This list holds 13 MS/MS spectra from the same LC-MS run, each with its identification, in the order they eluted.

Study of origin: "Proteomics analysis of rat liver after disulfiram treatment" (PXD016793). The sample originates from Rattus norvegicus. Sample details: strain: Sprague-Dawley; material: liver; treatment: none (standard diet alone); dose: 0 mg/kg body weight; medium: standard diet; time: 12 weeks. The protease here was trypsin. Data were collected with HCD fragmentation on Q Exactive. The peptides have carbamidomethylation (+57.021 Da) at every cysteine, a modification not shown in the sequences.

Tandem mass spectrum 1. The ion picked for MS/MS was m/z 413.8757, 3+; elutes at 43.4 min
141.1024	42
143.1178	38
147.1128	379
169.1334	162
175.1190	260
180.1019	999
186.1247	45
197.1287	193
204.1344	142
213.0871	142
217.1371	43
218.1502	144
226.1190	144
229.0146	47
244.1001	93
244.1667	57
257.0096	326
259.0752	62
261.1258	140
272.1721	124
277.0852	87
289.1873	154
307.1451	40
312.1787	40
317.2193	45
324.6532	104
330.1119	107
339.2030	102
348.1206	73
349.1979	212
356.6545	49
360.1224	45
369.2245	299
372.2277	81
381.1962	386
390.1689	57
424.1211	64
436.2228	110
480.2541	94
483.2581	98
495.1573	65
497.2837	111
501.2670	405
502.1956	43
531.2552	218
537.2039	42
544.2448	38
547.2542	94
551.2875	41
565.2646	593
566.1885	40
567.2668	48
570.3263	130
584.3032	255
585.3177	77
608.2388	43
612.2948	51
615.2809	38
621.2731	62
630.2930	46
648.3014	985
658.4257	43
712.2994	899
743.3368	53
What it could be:
* KTWDPDQPPR [90%]
Intensity explained: 12% | Protein: Cytochrome P450 2D3 (Cyp2d3, P12938) | Residues the ladder does not order: K1-D4, P5-D6
What each peak is:
* 369.2245 = y3+
* 175.1190 = y1+
* 531.2552 = b4+
* 272.1721 = y2+
* 497.2837 = y4+
* 480.2541 = y4-NH3+
* 547.2542 = y9-H2O++
* 743.3368 = b6+

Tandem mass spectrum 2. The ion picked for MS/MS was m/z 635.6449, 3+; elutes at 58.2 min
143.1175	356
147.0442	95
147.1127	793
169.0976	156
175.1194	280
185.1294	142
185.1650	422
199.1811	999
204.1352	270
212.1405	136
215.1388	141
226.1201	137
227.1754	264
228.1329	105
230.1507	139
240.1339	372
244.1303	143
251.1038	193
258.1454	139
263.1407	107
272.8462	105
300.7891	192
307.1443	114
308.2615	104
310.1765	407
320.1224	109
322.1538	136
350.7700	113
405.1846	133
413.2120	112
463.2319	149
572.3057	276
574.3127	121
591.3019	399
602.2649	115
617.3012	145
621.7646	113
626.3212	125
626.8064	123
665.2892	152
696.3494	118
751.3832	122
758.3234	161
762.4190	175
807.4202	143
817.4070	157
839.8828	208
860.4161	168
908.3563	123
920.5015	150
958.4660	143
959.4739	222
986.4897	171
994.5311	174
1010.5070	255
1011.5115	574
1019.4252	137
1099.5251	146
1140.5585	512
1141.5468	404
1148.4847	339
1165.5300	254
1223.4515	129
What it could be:
* LITSDKVENFSEEHEK [90%]
Intensity explained: 24% | Residues the ladder does not order: T3-V7, N9-F10, S11-E13, H14-E15
What each peak is:
* 199.1811 = a2+
* 147.1127 = y1+
* 1148.4847 = y9+
* 227.1754 = b2+
* 839.8828 = y14++
* 758.3234 = y6+
* 258.1454 = y2-H2O+
* 1019.4252 = y8+
* 574.3127 = b10++
* 413.2120 = y3+

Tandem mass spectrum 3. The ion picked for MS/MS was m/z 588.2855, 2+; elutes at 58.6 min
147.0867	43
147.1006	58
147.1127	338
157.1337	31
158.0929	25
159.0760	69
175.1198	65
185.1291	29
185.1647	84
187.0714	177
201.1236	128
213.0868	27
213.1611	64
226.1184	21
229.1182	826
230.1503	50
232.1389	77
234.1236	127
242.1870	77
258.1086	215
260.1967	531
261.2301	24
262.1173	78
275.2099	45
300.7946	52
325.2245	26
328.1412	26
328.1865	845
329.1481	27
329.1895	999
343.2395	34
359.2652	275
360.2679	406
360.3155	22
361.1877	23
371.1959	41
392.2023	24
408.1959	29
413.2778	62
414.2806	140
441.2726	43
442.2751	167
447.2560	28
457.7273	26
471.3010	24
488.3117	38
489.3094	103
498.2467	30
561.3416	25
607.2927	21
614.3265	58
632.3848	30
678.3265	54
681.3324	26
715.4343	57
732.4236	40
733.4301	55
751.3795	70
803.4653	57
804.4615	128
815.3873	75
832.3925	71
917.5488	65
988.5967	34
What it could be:
* NFVHALM(ox)DGR [90%]
Intensity explained: 9% | Protein: Thymidine phosphorylase (Tymp, Q5FVR2) | Residues the ladder does not order: N1-F2, L6-D8
What each peak is:
* 234.1236 = a2+
* 262.1173 = b2+
* 232.1389 = y2+
* 815.3873 = y7+
* 175.1198 = y1+
* 614.3265 = y6-CH4SO+
* 678.3265 = y6+
* 498.2467 = b4+
* 408.1959 = y7++
* 457.7273 = y8++
* 158.0929 = y1-NH3+
* 361.1877 = b3+
* 607.2927 = y5+
Apparently also in the isolation window: DAALATALGDKK/2 at m/z 587.33, with y1+ 147.1127, b2+ 187.0714, b3+ 258.1086, y2+ 275.2099, b4+ 371.1959, y4+ 447.2560, y7+ 732.4236, y8+ 803.4653

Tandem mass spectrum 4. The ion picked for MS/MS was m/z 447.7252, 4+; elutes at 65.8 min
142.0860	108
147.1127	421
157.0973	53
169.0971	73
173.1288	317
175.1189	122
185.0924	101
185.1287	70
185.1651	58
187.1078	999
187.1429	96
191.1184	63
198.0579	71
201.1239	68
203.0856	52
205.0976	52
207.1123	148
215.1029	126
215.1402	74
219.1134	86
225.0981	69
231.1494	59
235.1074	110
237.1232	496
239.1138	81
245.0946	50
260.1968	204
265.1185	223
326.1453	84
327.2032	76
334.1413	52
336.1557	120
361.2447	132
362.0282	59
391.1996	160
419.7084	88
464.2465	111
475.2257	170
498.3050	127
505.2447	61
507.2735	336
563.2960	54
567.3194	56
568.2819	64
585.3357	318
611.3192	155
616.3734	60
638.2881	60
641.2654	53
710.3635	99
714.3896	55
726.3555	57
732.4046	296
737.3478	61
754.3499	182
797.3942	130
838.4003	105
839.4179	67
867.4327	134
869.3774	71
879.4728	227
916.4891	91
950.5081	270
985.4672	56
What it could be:
* KGEHLSDAFAQVNPM(ox)K [90%]
Intensity explained: 13% | Protein: Glutathione S-transferase theta-1 (Gstt1, Q01579) | Residues the ladder does not order: K1-E3, H4-A8, A10-V12, P14-M15
What each peak is:
* 147.1127 = y1+
* 391.1996 = y3+
* 838.4003 = b8+
* 419.7084 = b8++
* 327.2032 = y3-CH4SO+
* 169.0971 = b2-NH3+
* 737.3478 = y13++
* 505.2447 = y4+
* 985.4672 = b9+

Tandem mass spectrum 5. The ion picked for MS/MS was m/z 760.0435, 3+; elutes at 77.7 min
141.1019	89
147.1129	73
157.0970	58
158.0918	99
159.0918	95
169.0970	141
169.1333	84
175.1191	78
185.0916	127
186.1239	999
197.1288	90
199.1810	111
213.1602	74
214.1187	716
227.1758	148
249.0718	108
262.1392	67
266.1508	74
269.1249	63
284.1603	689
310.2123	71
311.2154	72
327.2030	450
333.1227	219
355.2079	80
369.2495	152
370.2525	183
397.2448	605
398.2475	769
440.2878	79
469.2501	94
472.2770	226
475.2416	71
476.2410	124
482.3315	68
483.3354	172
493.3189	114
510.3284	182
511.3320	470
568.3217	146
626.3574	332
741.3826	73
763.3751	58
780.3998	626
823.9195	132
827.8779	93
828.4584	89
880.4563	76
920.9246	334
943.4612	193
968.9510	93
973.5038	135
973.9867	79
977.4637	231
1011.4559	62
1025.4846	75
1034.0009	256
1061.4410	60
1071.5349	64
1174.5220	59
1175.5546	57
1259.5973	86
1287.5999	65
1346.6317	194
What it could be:
* NAM(ox)WLSTIHHDQPMKPLDK [99%]
Intensity explained: 18% | Protein: UDP-glucuronosyltransferase 2B37 (Ugt2b37, P19488) | Residues the ladder does not order: N1-M3, T7-H10, D11-Q12, P13-K15, P16-L17
What each peak is:
* 780.3998 = y13++
* 472.2770 = y4+
* 333.1227 = b3+
* 943.4612 = b16-H2O++
* 973.5038 = y16++
* 823.9195 = y14++
* 158.0918 = a2+
* 159.0918 = imm(W)
* 828.4584 = y7+
* 880.4563 = y15++
* 147.1129 = y1+
* 262.1392 = y2+
* 1071.5349 = y9+
* 269.1249 = b3-CH4SO+
Apparently also in the isolation window: NVIIWGNHSSTQYPDVNHAK/3 at m/z 760.71, with b2+ 214.1187, b3+ 327.2030, y3+ 355.2079, b4+ 440.2878, y4+ 469.2501, y5+ 568.3217, y11+ 1259.5973, y12+ 1346.6317

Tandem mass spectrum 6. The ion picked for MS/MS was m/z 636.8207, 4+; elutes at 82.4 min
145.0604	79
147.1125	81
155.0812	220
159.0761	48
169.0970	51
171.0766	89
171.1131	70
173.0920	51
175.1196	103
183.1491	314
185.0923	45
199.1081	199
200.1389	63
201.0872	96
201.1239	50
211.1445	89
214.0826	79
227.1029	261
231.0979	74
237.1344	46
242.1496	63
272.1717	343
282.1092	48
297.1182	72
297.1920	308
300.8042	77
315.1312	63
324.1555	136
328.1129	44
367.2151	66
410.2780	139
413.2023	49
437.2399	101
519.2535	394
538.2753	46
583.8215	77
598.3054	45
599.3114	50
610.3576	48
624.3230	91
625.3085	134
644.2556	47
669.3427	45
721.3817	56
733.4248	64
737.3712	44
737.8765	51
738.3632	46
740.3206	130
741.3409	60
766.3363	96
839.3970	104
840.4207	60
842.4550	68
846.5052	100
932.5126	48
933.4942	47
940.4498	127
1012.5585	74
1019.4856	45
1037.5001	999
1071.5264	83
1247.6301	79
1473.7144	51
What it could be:
* GSSTEAEPAKIPEPIPTVDSHEPR [90%]
Intensity explained: 74% | Residues the ladder does not order: G1-S2, S3-I11, P12-E13, P14-I15, H21-E22
What each peak is:
* 1037.5001 = y9+
* 519.2535 = y9++
* 272.1717 = y2+
* 183.1491 = int IP-CO
* 297.1920 = int PAK
* 227.1029 = int EP
* 199.1081 = int PT
* 410.2780 = int PAKI
* 324.1555 = int PEP
* 625.3085 = y5+
* 740.3206 = y6+
* 940.4498 = y8+
* 839.3970 = y7+
* 175.1196 = y1+
* 437.2399 = int IPEP
* 201.0872 = int EA
* 624.3230 = y11++
* 211.1445 = int IP
* 1071.5264 = b11+
* 214.0826 = b3-H2O+
* 145.0604 = b2+
* 1247.6301 = y11+
* 231.0979 = int TE
* 171.1131 = int PT-CO
* 200.1389 = int AK
* 315.1312 = b4-H2O+
* 169.0970 = int PA
* 737.8765 = y13++ isotope
* 173.0920 = int EA-CO
* 1473.7144 = y13+
* 201.1239 = int TV
* 413.2023 = int PTVD
* 644.2556 = b7-H2O+
* 933.4942 = y17-NH3++
* 538.2753 = y4+
* 1019.4856 = y9-H2O+
* 737.3712 = y13++

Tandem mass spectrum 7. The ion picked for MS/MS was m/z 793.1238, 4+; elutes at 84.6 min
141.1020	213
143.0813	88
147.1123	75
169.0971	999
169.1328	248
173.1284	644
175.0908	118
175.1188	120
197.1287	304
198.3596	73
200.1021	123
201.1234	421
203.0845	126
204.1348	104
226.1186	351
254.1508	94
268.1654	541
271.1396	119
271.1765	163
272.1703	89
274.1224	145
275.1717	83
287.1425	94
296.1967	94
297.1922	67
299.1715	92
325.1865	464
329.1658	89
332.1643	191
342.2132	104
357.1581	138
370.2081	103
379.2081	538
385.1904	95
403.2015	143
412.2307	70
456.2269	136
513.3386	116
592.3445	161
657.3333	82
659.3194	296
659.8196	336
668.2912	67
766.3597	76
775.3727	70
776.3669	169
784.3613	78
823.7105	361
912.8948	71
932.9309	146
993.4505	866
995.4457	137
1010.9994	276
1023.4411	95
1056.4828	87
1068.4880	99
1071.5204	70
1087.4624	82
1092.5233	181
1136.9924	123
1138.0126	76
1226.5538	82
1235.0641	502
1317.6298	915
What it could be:
* SIMAAAGVPVVEGYHGNDQSDECLKEHAGK [90%]
Intensity explained: 33% | Protein: Methylcrotonoyl-CoA carboxylase subunit alpha, mitochondrial (Mccc1, Q5I0C3) | Residues the ladder does not order: S1-I2, A5-V8, P9-V10, E12-Y14, H15-D21, E22-K25
What each peak is:
* 173.1284 = a2+
* 1235.0641 = y22++
* 325.1865 = int AGVP
* 201.1234 = b2+
* 823.7105 = y22+++
* 332.1643 = b3+
* 274.1224 = int MAA
* 403.2015 = b4+
* 456.2269 = b5-H2O+
* 1136.9924 = y20++
* 200.1021 = int AAG
* 271.1396 = y5++
* 204.1348 = y2+
* 385.1904 = b4-H2O+
* 254.1508 = int GVP
* 296.1967 = int VPV
* 299.1715 = int AAGV
* 275.1717 = y3+
* 1226.5538 = y22-NH3++
* 1087.4624 = y19++
* 147.1123 = y1+
* 912.8948 = y16++
* 412.2307 = y4+
* 1071.5204 = y9+

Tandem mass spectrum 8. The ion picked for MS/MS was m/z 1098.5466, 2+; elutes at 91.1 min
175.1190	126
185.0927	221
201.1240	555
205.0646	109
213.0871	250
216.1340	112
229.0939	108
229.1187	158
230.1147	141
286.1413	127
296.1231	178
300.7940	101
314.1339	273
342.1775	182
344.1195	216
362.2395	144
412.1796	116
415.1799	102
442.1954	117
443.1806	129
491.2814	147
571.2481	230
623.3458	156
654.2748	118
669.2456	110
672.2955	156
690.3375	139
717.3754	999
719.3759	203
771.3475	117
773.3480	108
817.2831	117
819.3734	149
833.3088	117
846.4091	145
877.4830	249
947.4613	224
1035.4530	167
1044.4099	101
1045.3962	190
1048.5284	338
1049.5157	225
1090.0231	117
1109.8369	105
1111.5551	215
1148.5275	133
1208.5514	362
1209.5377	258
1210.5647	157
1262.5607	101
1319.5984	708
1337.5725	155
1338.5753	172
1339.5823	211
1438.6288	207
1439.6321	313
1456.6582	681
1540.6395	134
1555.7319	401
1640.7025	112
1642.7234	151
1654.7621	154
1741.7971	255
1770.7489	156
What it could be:
* AGVNISVVHGNLSEEAANQMR [99%]
Intensity explained: 31% | Protein: Oxygen-dependent coproporphyrinogen-III oxidase, mitochondrial (Cpox, Q3B7D0) | Residues the ladder does not order: A1-N4, S6-V7, S13-E14, A16-M20
What each peak is:
* 1319.5984 = y12+
* 1456.6582 = y13+
* 1555.7319 = y14+
* 1439.6321 = y13-NH3+
* 1741.7971 = y16+
* 877.4830 = b9+
* 1438.6288 = y13-H2O+
* 342.1775 = b4+
* 1035.4530 = y9+
* 623.3458 = b7-H2O+
* 819.3734 = y7+
* 690.3375 = y6+
* 1148.5275 = y10+
* 175.1190 = y1+
* 1090.0231 = parent-NH3++
* 1262.5607 = y11+
Apparently also in the isolation window: DLGGNDNM(ox)GATPDTQETVLEGKDEIETTTECTTEPEESKK/4 at m/z 1097.24, with b2+ 229.1187, b3+ 286.1413, y3+ 362.2395, y4+ 491.2814, y6+ 717.3754, b8+ 833.3088, y8+ 947.4613, y10+ 1208.5514

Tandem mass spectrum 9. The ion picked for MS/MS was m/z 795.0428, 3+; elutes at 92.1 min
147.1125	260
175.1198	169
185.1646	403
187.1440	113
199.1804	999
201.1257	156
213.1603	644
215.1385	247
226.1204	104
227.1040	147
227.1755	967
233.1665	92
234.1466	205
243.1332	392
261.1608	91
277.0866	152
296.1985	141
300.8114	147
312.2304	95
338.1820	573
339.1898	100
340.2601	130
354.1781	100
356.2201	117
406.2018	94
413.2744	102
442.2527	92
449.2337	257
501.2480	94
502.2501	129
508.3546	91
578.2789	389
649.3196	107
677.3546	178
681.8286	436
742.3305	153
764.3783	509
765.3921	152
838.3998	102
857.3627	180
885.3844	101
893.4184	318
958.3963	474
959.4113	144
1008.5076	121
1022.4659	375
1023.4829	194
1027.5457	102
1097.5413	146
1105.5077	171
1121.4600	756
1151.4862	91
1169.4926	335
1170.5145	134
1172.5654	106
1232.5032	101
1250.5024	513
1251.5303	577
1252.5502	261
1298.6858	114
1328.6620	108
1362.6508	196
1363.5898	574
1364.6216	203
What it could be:
* VLVTIEEDDTVM(ox)EESVESQSK [99%]
Intensity explained: 33% | Protein: N-acetylneuraminic acid synthase (Sialic acid synthase) (Predicted), isoform CRA_b (Nans_predicted, A6IJC3) | Residues the ladder does not order: V1-L2, I5-V11, S18-Q19
What each peak is:
* 213.1603 = b2+
* 1251.5303 = y11-NH3+
* 764.3783 = y7+
* 185.1646 = a2+
* 578.2789 = y5+
* 1022.4659 = y9+
* 1169.4926 = y10+
* 893.4184 = y8+
* 147.1125 = y1+
* 449.2337 = y4+
* 234.1466 = y2+
* 677.3546 = y6+
* 1105.5077 = y10-CH4SO+
* 1097.5413 = b10-H2O+
* 413.2744 = b4+
* 312.2304 = b3+
* 508.3546 = b5-H2O+
* 1151.4862 = y10-H2O+

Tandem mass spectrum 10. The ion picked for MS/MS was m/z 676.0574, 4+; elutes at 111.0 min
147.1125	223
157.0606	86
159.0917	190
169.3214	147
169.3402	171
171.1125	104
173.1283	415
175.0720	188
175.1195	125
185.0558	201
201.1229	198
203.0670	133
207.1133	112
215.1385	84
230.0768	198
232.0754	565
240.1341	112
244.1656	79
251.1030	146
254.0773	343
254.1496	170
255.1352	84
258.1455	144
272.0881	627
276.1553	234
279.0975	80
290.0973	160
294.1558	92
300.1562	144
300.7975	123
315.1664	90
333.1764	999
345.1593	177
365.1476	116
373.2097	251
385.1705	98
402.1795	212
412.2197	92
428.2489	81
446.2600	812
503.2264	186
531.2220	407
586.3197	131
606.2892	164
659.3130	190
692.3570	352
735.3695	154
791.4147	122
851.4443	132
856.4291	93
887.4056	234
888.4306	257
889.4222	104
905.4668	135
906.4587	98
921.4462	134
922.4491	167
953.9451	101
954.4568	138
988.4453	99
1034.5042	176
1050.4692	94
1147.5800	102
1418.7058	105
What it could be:
* DSSLGGDYMGVHPM(ox)GLFWSM(ox)KPEK [85%]
Intensity explained: 29% | Protein: Bile acid-CoA:amino acid N-acyltransferase (Baat, Q63276) | Residues the ladder does not order: D1-S2, L4-Y8, G10-F17, S19-K21
What each peak is:
* 272.0881 = b3-H2O+
* 888.4306 = y15++
* 373.2097 = y3+
* 276.1553 = y2+
* 147.1125 = y1+
* 185.0558 = b2-H2O+
* 230.0768 = int GGD
* 159.0917 = imm(W)
* 175.0720 = a2+
* 290.0973 = b3+
* 735.3695 = y6+
* 258.1455 = y2-H2O+
* 921.4462 = y7+
* 203.0670 = b2+
* 1418.7058 = y12-CH4SO+
* 953.9451 = y16++
* 385.1705 = b4-H2O+
* 856.4291 = y15-CH4SO++
* 294.1558 = int GVH
* 315.1664 = int SLGG

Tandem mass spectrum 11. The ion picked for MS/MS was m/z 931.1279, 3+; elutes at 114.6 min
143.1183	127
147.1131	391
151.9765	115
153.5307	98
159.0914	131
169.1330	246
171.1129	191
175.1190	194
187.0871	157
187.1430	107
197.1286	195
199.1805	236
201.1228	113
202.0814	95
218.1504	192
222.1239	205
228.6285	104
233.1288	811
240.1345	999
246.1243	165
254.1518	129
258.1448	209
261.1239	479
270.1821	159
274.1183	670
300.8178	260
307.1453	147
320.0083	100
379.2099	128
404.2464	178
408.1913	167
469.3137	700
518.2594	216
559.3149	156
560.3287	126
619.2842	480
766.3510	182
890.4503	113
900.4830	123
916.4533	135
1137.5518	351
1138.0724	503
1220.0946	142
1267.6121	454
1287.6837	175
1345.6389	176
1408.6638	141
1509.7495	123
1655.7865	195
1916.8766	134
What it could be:
* EKPYPVAEVEQLDRLEEFPNTCK [90%]
Intensity explained: 31% | Residues the ladder does not order: E1-K2, P3-Y4, P5-L12, D13-E17, P19-N20
What each peak is:
* 240.1345 = b2-H2O+
* 619.2842 = y5+
* 1267.6121 = y21++
* 147.1131 = y1+
* 1137.5518 = y19++
* 518.2594 = b4+
* 258.1448 = b2+
* 766.3510 = y6+
* 408.1913 = y3+
* 307.1453 = y2+
* 1408.6638 = y11+

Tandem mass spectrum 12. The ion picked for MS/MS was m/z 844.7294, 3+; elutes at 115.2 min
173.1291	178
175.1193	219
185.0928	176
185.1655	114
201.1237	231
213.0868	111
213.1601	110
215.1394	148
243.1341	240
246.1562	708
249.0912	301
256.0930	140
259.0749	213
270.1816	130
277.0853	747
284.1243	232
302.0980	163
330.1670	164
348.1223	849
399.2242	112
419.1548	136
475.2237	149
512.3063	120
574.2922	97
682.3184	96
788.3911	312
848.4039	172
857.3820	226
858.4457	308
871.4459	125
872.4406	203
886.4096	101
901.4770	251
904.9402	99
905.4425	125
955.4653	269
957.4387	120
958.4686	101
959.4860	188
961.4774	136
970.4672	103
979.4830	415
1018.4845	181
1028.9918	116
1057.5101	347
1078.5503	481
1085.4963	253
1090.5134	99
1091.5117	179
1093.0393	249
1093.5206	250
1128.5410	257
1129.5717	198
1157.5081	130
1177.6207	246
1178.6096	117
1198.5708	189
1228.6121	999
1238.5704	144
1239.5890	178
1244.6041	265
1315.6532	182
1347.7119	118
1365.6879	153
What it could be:
* M(ox)EAAGFTISGADHPICPVMLGDAR [99%]
Intensity explained: 51% | Protein: Glycine C-acetyltransferase (Gcat, A0A0G2K2Q2) | Residues the ladder does not order: M1-E2, S9-D12, P14-I15, V18-D22
What each peak is:
* 1228.6121 = y11+
* 348.1223 = b3+
* 277.0853 = b2+
* 246.1562 = y2+
* 1057.5101 = y20++
* 858.4457 = y8+
* 249.0912 = a2+
* 955.4653 = y18++
* 1128.5410 = y22++
* 1093.0393 = y21++
* 284.1243 = b3-CH4SO+
* 201.1237 = int IS
* 175.1193 = y1+
* 259.0749 = b2-H2O+
* 1018.4845 = y9+
* 173.1291 = int IS-CO
* 848.4039 = y16++
* 1365.6879 = y12+
* 215.1394 = int TI
* 419.1548 = b4+
* 905.4425 = y17++ isotope
* 1028.9918 = y19++
* 213.0868 = b2-CH4SO+
* 886.4096 = b17++
* 904.9402 = y17++
Apparently also in the isolation window: SDATADDLIDVVEGNR/2 at m/z 845.40, with y4+ 475.2237, y5+ 574.2922, y7+ 788.3911, y8+ 901.4770, y11+ 1244.6041, y12+ 1315.6532

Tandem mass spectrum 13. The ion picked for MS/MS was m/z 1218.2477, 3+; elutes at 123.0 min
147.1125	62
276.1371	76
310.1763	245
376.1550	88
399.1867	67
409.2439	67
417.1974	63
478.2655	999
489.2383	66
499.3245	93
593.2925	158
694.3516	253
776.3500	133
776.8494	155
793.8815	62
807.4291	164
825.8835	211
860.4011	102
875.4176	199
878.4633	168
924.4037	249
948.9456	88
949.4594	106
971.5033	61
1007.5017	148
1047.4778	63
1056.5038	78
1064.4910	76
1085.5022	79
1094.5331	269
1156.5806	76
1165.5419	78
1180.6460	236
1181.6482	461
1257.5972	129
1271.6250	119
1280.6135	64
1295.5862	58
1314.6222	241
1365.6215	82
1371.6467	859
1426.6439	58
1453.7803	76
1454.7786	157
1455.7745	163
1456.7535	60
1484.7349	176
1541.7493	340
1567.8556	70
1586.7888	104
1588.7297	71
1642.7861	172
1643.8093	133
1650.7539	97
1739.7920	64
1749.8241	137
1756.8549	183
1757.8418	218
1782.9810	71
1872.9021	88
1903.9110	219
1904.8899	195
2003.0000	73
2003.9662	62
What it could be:
* M(ox)KGYSFGHPSSVAGEVVFNTGLGGYSEALTDPAYK [99%]
Intensity explained: 66% | Protein: Carbamoyl-phosphate synthase [ammonia], mitochondrial (Cps1, P07756) | Residues the ladder does not order: M1-K2, G3-H8, P9-A13, G14-E15, P32-A33
What each peak is:
* 478.2655 = y4+
* 1371.6467 = y13+
* 1541.7493 = y15+
* 1094.5331 = y10+
* 694.3516 = y6+
* 924.4037 = b8+
* 310.1763 = y2+
* 1314.6222 = y12+
* 1903.9110 = y18+
* 825.8835 = b16++
* 875.4176 = b17++
* 1756.8549 = y17+
* 1484.7349 = y14+
* 1642.7861 = y16+
* 878.4633 = y8+
* 807.4291 = y7+
* 593.2925 = y5+
* 776.8494 = b15++ isotope
* 1007.5017 = y9+
* 1749.8241 = b17+
* 776.3500 = b15++
* 1257.5972 = y11+
* 860.4011 = b8-CH4SO+
* 1650.7539 = b16+
* 948.9456 = b18++
* 1365.6215 = b13+
* 1056.5038 = b20++
* 276.1371 = b2+
* 2003.0000 = y19+
* 1739.7920 = y17-NH3+
* 1047.4778 = b20-H2O++
* 147.1125 = y1+